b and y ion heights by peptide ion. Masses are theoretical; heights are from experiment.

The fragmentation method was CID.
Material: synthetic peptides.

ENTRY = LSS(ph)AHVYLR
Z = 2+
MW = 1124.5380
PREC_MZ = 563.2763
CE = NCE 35
m/z,интенсивность,отнесение
175.119,0.13,y1
201.123,0.15,b2
275.671,0.09,y4²⁺
288.203,0.17,y2
288.613,0.02,b5²⁺
338.147,0.03,b6²⁺
344.200,0.33,y5²⁺
368.122,0.10,b3
379.719,0.85,y6²⁺
419.678,0.09,b7²⁺
439.159,0.09,b4
451.266,0.95,y3
463.218,0.82,y7²⁺
476.220,0.12,b8²⁺
506.734,0.36,y8²⁺
550.335,0.66,y4
576.218,0.17,b5
675.286,0.42,b6
687.394,0.70,y5
758.431,1.00,y6
838.349,0.09,b7
925.429,0.11,y7
951.434,0.18,b8
1012.461,0.03,y8

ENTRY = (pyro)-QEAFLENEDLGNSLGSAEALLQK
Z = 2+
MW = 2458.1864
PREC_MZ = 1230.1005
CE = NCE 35
m/z,интенсивность,отнесение
388.255,0.16,y3
459.187,0.16,b4
501.340,0.17,y4
572.377,0.41,y5
701.419,0.46,y6
772.456,0.17,y7
815.357,0.06,b7
859.488,0.23,y8
879.947,0.02,y17²⁺
916.510,0.94,y9
944.400,0.55,b8
1001.010,0.32,y19²⁺
1029.594,0.26,y10
1059.427,0.34,b9
1074.545,0.22,y20²⁺
1110.063,0.04,y21²⁺
1116.626,0.43,y11
1172.511,0.39,b10
1174.584,0.11,y22²⁺
1287.690,1.00,y13
1343.575,0.11,b12
1400.774,0.27,y14
1430.607,0.21,b13
1515.801,0.24,y15
1543.691,0.04,b14
1600.713,0.07,b15
1644.844,0.07,y16
1687.745,0.04,b16
1758.887,0.19,y17
1887.929,0.11,y18
1958.861,0.05,b19

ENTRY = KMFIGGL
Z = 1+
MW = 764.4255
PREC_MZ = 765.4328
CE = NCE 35
m/z,интенсивность,отнесение
246.145,0.05,y3
260.143,0.06,b2
359.229,0.12,y4
407.211,0.23,b3
506.297,0.38,y5
520.295,1.00,b4
577.317,0.53,b5
634.338,0.48,b6
637.338,0.24,y6

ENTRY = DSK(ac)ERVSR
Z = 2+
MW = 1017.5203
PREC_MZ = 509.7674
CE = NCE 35
m/z,интенсивность,отнесение
175.119,0.05,y1
259.164,0.06,y4²⁺
262.151,0.02,y2
361.219,0.04,y3
373.172,0.02,b3
408.738,0.02,y6²⁺
422.712,0.01,b7²⁺
452.254,1.00,y7²⁺
517.320,0.01,y4
658.315,0.02,b5
757.384,0.02,b6
844.416,0.05,b7

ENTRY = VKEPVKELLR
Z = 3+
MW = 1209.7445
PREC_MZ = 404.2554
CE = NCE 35
m/z,интенсивность,отнесение
175.119,0.18,y1
227.637,0.01,b4²⁺
228.171,0.16,b2
288.203,0.08,y2
329.716,0.17,y5²⁺
341.218,0.04,b6²⁺
357.213,0.16,b3
379.250,0.03,y6²⁺
427.777,0.60,y7²⁺
454.266,0.06,b4
462.282,0.03,b8²⁺
492.298,0.52,y8²⁺
518.824,0.03,b9²⁺
530.330,0.42,y4
553.334,0.12,b5
556.345,1.00,y9²⁺
658.425,0.10,y5
681.429,0.04,b6
854.546,0.04,y7

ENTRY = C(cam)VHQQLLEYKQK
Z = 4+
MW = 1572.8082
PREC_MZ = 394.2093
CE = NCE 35
m/z,интенсивность,отнесение
147.113,0.04,y1
199.086,0.05,b3²⁺
232.462,0.07,y5³⁺
260.106,0.03,b2
263.116,0.03,b4²⁺
270.157,0.01,y6³⁺
275.171,0.08,y2
283.668,1.00,y4²⁺
307.852,0.02,y7³⁺
327.145,0.06,b5²⁺
348.190,0.05,y5²⁺
350.538,0.02,y8³⁺
383.687,0.09,b6²⁺
403.266,0.04,y3
404.732,0.21,y6²⁺
433.889,0.04,b10³⁺
438.910,0.35,y10³⁺
440.229,0.07,b7²⁺
461.274,0.30,y7²⁺
471.933,0.18,y11³⁺
476.575,0.07,b11³⁺
504.750,0.10,b8²⁺
525.224,0.10,b4
566.330,0.07,y4
589.332,0.09,y9²⁺
650.329,0.01,b10²⁺
653.282,0.04,b5
695.372,0.04,y5
707.396,0.02,y11²⁺
766.366,0.06,b6
808.456,0.02,y6
879.451,0.02,b7

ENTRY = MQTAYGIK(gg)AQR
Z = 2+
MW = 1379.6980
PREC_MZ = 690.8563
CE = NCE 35
m/z,интенсивность,отнесение
260.106,0.26,b2
303.178,0.12,y2
361.154,0.11,b3
374.215,0.32,y3
432.191,0.08,b4
475.264,0.08,y7²⁺
504.253,0.06,b8²⁺
510.783,0.02,y8²⁺
561.307,0.34,y9²⁺
595.254,0.17,b5
603.800,0.03,b10²⁺
616.353,0.79,y4
625.336,0.07,y10²⁺
652.276,0.09,b6
729.437,0.19,y5
765.360,0.14,b7
786.458,1.00,y6
949.521,0.73,y7
1007.498,0.19,b8
1020.559,0.29,y8
1078.535,0.09,b9
1121.606,0.64,y9
1206.594,0.11,b10

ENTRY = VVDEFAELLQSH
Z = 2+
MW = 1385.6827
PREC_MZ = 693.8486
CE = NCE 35
m/z,интенсивность,отнесение
199.144,0.02,b2
243.109,0.16,y2
314.171,0.09,b3
371.167,0.47,y3
443.214,0.14,b4
472.745,0.02,y8²⁺
484.251,0.76,y4
537.267,0.01,y9²⁺
590.282,0.27,b5
594.780,0.07,y10²⁺
597.336,0.59,y5
644.314,0.05,y11²⁺
661.319,0.31,b6
726.378,0.67,y6
790.362,0.31,b7
797.415,0.88,y7
903.446,0.66,b8
944.484,0.53,y8
1016.530,1.00,b9
1073.526,0.14,y9
1144.589,0.17,b10
1188.553,0.72,y10
1231.620,0.05,b11
1287.622,0.01,y11

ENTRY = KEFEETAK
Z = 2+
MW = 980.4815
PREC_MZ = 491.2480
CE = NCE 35
m/z,интенсивность,отнесение
147.113,0.07,y1
218.150,0.03,y2
258.145,0.06,b2
319.198,0.11,y3
332.153,0.01,b5²⁺
362.679,0.02,y6²⁺
382.677,0.03,b6²⁺
405.213,0.06,b3
418.195,0.11,b7²⁺
427.201,0.22,y7²⁺
448.240,0.18,y4
534.256,0.09,b4
577.283,0.09,y5
663.298,0.11,b5
724.351,0.58,y6
764.346,0.02,b6
835.383,0.37,b7
853.394,1.00,y7

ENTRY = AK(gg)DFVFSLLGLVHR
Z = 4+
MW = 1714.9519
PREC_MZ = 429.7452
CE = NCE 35
m/z,интенсивность,отнесение
288.642,0.03,b4²⁺
291.180,0.09,y5²⁺
298.855,0.06,y8³⁺
312.178,0.01,y2
314.182,0.02,b2
338.177,0.37,b5²⁺
347.722,0.93,y6²⁺
380.901,0.02,y10³⁺
404.264,0.15,y7²⁺
411.246,0.15,y3
447.780,0.53,y8²⁺
455.227,0.05,b7²⁺
511.769,0.03,b8²⁺
521.314,1.00,y9²⁺
568.311,0.04,b9²⁺
570.848,0.12,y10²⁺
576.278,0.15,b4
581.352,0.01,y5
644.382,0.01,y11²⁺
675.346,0.21,b5
822.414,0.02,b6

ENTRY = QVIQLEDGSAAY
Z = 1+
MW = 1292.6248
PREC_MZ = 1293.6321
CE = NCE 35
m/z,интенсивность,отнесение
468.209,0.02,y5
469.277,0.03,b4
582.361,0.05,b5
583.236,0.04,y6
711.404,0.08,b6
712.278,0.03,y7
825.362,0.06,y8
826.430,0.13,b7
883.452,0.09,b8
953.421,0.15,y9
970.484,0.17,b9
1041.521,0.40,b10
1066.505,0.07,y10
1112.558,1.00,b11

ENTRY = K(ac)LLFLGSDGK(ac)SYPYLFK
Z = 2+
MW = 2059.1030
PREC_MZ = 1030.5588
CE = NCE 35
m/z,интенсивность,отнесение
294.181,0.02,y2
397.281,0.20,b3
407.265,0.05,y3
487.271,0.02,b9²⁺
544.349,0.20,b4
572.805,0.01,y9²⁺
630.319,0.02,y10²⁺
657.433,0.23,b5
667.381,0.73,y5
702.346,0.02,y12²⁺
714.455,0.09,b6
758.888,0.03,y13²⁺
801.487,0.09,b7
830.445,0.19,y6
832.422,0.03,y14²⁺
883.972,0.02,b15²⁺
888.964,0.12,y15²⁺
916.514,0.11,b8
917.477,0.32,y7
945.506,0.01,y16²⁺
973.535,0.03,b9
1087.582,0.10,y8
1143.641,0.10,b10
1144.604,0.27,y9
1230.673,0.08,b11
1259.631,0.40,y10
1346.663,0.22,y11
1393.736,0.33,b12
1403.684,1.00,y12
1516.768,0.41,y13
1653.852,0.04,b14
1663.837,0.23,y14
1766.936,0.06,b15
1776.921,0.09,y15
1914.005,0.03,b16

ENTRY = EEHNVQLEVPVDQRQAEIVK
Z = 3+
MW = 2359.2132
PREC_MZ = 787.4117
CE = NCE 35
m/z,интенсивность,отнесение
359.265,0.07,y3
369.164,0.03,b6²⁺
396.151,0.04,b3
486.285,0.72,y8²⁺
488.308,0.03,y4
510.194,0.08,b4
543.799,0.05,y9²⁺
588.288,0.03,b10²⁺
593.333,0.03,y10²⁺
609.263,0.12,b5
641.859,0.54,y11²⁺
687.404,0.04,y6
691.394,0.65,y12²⁺
737.321,0.08,b6
755.915,0.39,y13²⁺
759.365,0.28,b13²⁺
812.457,0.51,y14²⁺
850.405,0.04,b7
876.486,1.00,y15²⁺
926.020,0.55,y16²⁺
971.563,0.07,y8
979.448,0.09,b8
983.042,0.68,y17²⁺
1001.485,0.05,b17²⁺
1051.571,0.09,y18²⁺
1058.027,0.16,b18²⁺
1078.516,0.11,b9
1086.590,0.01,y9
1107.561,0.15,b19²⁺
1282.711,0.05,y11
1389.664,0.05,b12